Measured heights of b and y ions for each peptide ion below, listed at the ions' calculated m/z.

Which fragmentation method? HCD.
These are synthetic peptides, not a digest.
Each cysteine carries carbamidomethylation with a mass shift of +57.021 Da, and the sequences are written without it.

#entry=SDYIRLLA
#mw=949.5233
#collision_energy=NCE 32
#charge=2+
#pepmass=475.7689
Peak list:
203.0663/0.340 (b(2))
203.1390/0.070 (y(2))
316.2231/0.140 (y(3))
318.1610/0.090 (b(5)^2)
366.1296/0.080 (b(3))
374.7030/0.020 (b(6)^2)
472.3242/0.400 (y(4))
585.4083/0.690 (y(5))
635.3148/0.400 (b(5))
748.4716/1.000 (y(6))
861.4828/0.050 (b(7))
863.4985/0.180 (y(7))

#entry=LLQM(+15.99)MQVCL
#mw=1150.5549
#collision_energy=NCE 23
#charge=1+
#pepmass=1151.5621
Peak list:
355.2340/0.030 (b(3))
502.2694/0.030 (b(4))
519.2595/0.050 (y(4))
633.3099/0.160 (b(5))
761.3685/0.360 (b(6))
797.3354/0.100 (y(6))
860.4368/1.000 (b(7))
925.3940/0.150 (y(7))
1020.4675/0.300 (b(8))

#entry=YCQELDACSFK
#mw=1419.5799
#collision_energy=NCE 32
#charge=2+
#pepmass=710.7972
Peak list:
147.1128/0.190 (y(1))
294.1812/0.260 (y(2))
324.1013/0.760 (b(2))
381.2133/0.410 (y(3))
452.1598/0.140 (b(3))
541.2439/0.530 (y(4))
581.2025/0.110 (b(4))
612.2810/0.890 (y(5))
629.2656/0.100 (y(10)^2)
694.2865/0.030 (b(5))
727.3079/0.930 (y(6))
809.3134/0.010 (b(6))
840.3920/0.950 (y(7))
969.4346/1.000 (y(8))
1097.4932/0.780 (y(9))
1257.5238/0.160 (y(10))

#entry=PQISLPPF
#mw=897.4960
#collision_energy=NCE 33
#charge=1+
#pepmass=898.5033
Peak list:
166.0863/0.030 (y(1))
226.1186/0.380 (b(2))
263.1390/0.250 (y(2))
339.2027/0.150 (b(3))
360.1918/1.000 (y(3))
426.2347/0.140 (b(4))
539.3188/0.040 (b(5))
636.3715/0.020 (b(6))

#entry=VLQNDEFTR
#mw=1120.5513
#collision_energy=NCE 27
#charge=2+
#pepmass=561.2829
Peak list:
175.1190/0.060 (y(1))
213.1598/0.310 (b(2))
276.1666/0.110 (y(2))
341.2183/0.100 (b(3))
423.2350/0.130 (y(3))
455.2067/0.310 (y(7)^2)
511.7487/0.260 (y(8)^2)
552.2776/0.150 (y(4))
570.2882/0.020 (b(5))
667.3046/0.160 (y(5))
781.3475/0.670 (y(6))
909.4061/1.000 (y(7))
1022.4902/0.110 (y(8))

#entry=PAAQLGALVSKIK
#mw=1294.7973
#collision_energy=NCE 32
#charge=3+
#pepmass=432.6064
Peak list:
147.1128/0.120 (y(1))
169.0972/0.170 (b(2))
238.1656/0.020 (y(4)^2)
240.1343/0.210 (b(3))
260.1969/0.240 (y(2))
287.6998/0.080 (y(5)^2)
344.2418/0.080 (y(6)^2)
368.1928/0.950 (b(4))
379.7604/0.020 (y(7)^2)
388.2918/0.130 (y(3))
408.2711/0.020 (y(8)^2)
464.8131/0.010 (y(9)^2)
475.3239/1.000 (y(4))
481.2769/0.190 (b(5))
538.2984/0.380 (b(6))
574.3923/0.980 (y(5))
599.8795/0.020 (y(12)^2)
609.3355/0.480 (b(7))
687.4763/0.360 (y(6))
722.4196/0.090 (b(8))
758.5134/0.140 (y(7))
815.5349/0.230 (y(8))
928.6190/0.070 (y(9))

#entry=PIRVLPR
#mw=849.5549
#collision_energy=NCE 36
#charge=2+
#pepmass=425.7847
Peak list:
175.1190/1.000 (y(1))
211.1441/0.213 (b(2))
233.6604/0.038 (b(4)^2)
272.1717/0.550 (y(2))
290.2025/0.100 (b(5)^2)
320.7163/0.275 (y(5)^2)
338.7289/0.075 (b(6)^2)
367.2452/0.688 (b(3))
377.2583/0.238 (y(6)^2)
385.2558/0.325 (y(3))
466.3136/0.413 (b(4))
484.3242/0.975 (y(4))
579.3977/0.962 (b(5))
640.4253/0.062 (y(5))
676.4504/0.050 (b(6))

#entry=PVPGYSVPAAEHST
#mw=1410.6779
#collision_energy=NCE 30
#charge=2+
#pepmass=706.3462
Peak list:
197.1284/0.260 (b(2))
207.0975/0.010 (y(2))
344.1565/0.130 (y(3))
351.2027/0.020 (b(4))
356.6667/0.020 (y(7)^2)
473.1991/0.050 (y(4))
514.2660/0.030 (b(5))
544.2361/0.040 (y(5))
601.2980/0.030 (b(6))
608.2856/0.840 (y(12)^2)
615.2733/0.040 (y(6))
657.8199/0.050 (y(13)^2)
700.3665/0.020 (b(7))
712.3260/1.000 (y(7))
811.3945/0.080 (y(8))
898.4265/0.120 (y(9))
1061.4899/0.060 (y(10))
1118.5112/0.100 (y(11))
1215.5641/0.360 (y(12))

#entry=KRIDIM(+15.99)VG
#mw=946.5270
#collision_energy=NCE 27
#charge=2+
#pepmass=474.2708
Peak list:
175.1077/0.365 (y(2))
285.2033/0.032 (b(2))
313.7029/0.032 (b(5)^2)
322.1431/0.095 (y(3))
387.2206/1.000 (b(6)^2)
435.2272/0.032 (y(4))
436.7548/0.540 (b(7)^2)
513.3143/0.222 (b(4))
626.3984/0.222 (b(5))
773.4338/0.746 (b(6))
819.4393/0.032 (y(7))